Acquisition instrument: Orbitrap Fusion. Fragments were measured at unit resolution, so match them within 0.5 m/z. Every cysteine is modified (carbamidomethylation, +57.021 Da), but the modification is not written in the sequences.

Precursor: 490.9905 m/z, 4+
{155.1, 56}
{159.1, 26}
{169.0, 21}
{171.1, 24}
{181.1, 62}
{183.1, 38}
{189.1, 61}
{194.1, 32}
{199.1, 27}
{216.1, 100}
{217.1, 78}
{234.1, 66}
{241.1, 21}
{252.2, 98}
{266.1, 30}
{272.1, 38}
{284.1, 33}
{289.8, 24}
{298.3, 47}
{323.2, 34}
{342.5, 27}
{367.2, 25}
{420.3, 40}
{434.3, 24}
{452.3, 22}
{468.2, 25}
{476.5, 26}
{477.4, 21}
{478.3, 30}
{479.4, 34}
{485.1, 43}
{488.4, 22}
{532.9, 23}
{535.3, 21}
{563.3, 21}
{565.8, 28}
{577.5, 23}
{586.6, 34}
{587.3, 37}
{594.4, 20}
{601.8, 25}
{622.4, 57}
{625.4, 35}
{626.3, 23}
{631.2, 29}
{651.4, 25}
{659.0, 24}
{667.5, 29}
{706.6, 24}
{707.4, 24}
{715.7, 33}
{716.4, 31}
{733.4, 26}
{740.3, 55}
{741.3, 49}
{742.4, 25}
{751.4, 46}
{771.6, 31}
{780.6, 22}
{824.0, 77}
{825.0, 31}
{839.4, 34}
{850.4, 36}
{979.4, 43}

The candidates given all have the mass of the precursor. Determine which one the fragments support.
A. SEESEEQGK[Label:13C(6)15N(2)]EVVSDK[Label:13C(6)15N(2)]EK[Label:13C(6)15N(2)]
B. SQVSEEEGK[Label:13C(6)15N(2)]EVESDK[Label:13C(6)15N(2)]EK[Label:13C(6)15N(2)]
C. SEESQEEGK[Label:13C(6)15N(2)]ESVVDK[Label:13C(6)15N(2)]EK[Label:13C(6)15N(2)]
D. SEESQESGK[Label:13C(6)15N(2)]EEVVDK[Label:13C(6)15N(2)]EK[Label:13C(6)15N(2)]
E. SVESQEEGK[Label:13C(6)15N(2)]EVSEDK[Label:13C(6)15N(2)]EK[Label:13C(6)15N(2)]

The answer is B. Matched b and y ion counts: 10 for A, 19 for B, 10 for C, 10 for D and 15 for E.

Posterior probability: 99%
Assigned peaks: 155.1: y1+, 284.1: y2+, 420.3: y3+, 535.3: y4+, 622.4: y5+, 751.4: y6+, 850.4: y7+, 979.4: y8+, 651.4: y11++, 715.7: y12++, 780.6: y13++, 824.0: y14++, 625.4: y16+++, 216.1: b2+, 839.4: b15++, 733.4: y6-H2O+, 199.1: b2-NH3+